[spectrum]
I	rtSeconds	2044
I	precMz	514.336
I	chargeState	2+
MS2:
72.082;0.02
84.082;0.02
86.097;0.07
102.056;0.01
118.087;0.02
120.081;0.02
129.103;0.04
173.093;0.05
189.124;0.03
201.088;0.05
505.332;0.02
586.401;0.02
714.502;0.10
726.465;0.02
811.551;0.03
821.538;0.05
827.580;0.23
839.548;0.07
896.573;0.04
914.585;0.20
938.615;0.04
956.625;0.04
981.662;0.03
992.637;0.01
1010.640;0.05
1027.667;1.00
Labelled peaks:
y_2 +GI: 189.12
y_5 +RKL: 586.40
y_6 +K: 714.50
y_7 +I: 827.58
y_8 +E: 956.63
b_2 +AE: 201.09
b_6: 726.47
b_7 +L: 839.55
b_8 +G: 896.57
y_8-H2O: 938.62
b_7-H2O: 821.54
a_2: 173.09
a_7: 811.55
precursor-H2O 2+: 505.33
precursor: 1027.67
imm K-NH3: 84.08
imm L/I: 86.10
imm E: 102.06
Peptide: AEIKRKLGI
Posterior probability: 98%
Runners-up: none found
Modified residues: none | Elemental formula: C46H86N14O12 | Calculated monoisotopic mass: 1026.6550 Da | Bonds covered: 7 of 8 | Protein's organism: Homo sapiens | Order not fixed by the main ion series: R5-K6

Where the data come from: The sample was taken from Homo sapiens. Take into account that no protease digestion was applied to these peptides. Acquired on orbitrap.